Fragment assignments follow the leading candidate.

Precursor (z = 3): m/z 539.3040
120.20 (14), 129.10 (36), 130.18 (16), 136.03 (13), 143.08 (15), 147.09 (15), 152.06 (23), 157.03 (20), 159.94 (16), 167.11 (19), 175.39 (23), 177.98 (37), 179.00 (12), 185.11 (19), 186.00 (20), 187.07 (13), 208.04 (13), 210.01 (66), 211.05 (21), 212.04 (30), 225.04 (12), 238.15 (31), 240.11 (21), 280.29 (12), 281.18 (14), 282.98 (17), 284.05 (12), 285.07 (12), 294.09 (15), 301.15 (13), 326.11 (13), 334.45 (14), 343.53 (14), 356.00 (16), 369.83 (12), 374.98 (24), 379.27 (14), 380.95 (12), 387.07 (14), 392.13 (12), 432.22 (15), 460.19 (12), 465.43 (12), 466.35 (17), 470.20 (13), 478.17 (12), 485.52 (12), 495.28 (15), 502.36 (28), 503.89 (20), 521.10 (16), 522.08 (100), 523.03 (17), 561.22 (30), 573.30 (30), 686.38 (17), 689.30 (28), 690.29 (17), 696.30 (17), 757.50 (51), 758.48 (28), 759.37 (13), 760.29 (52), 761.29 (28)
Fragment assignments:
  147.09 y1+ +K
  502.36 y4+ +K(cam)AV
  573.30 y5+ +A
  757.50 y7+ +AL
  379.27 y7++
  432.22 b4+
  561.22 b5+ +E
  689.30 b6+ +Q
  760.29 b7+ +A
  380.95 b7++
  522.08 b10++ +VAL
  129.10 a1+ or y1-H2O+
  758.48 y7+ M+1
  761.29 b7+ M+1
Peptide call: RAM(ox)GEQAVALAK(cam)AVK, medium, 70%

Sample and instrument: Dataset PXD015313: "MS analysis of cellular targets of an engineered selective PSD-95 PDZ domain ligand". The origin of the sample is Rattus norvegicus. The study engineers a paralog-selective ligand for the PDZ domains of PSD-95 by fusing a phage-display-selected fibronectin domain (Xph20) to a PDZ-binding motif (ETWV). Biotinylated Xph20-ETWV, a naive-scaffold fusion (Xph0-ETWV) and a non-binding control (mScarlet-I) were used as baits in pull-downs from rat brain lysate, in triplicate, and bound proteins were identified by LC-MS/MS. The sample: strain: Sprague-Dawley; material: brain lysate pull-down; extract: streptavidin pull-down, in-gel tryptic digest. Protein digestion was performed with trypsin. Spectra from Orbitrap Fusion Lumos, fragmentation method HCD. Fragments were measured at unit resolution, so match them within 0.5 m/z.